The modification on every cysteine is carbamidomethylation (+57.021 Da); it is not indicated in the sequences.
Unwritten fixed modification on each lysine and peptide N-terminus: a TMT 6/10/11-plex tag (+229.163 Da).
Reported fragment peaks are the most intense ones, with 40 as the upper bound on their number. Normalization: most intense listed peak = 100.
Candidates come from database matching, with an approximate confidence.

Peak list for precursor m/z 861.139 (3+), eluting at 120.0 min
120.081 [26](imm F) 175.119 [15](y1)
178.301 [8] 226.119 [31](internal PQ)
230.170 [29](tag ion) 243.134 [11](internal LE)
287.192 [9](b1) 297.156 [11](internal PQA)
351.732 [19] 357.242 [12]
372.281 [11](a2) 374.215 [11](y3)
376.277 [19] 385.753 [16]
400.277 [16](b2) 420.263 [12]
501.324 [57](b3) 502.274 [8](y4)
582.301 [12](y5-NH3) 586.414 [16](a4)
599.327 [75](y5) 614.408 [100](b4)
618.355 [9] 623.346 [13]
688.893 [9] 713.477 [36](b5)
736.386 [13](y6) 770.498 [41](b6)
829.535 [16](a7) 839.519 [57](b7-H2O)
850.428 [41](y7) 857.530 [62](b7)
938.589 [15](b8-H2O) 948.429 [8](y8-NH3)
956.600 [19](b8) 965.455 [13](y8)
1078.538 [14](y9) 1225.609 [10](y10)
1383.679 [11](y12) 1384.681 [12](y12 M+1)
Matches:
* GLTIVGSVLEGTFLDNHPQAQR (confidence 99%)
Modifications: only the fixed ones
Chemical formula: C111[13C]4H186N31[15N]O35
Calculated monoisotopic mass: 2580.3863 Da
Cleavages seen: 18 of 21
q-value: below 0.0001
Taxon: Mus musculus

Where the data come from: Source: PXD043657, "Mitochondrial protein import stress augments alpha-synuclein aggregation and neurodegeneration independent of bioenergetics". Origin (species): Mus musculus. Conditions of this sample: material: spinal cord, Triton X-100 insoluble fraction; extract: 0.5% Triton X-100 insoluble fraction. The proteins underwent trypsin digestion. The instrument in this experiment was Orbitrap Fusion Lumos.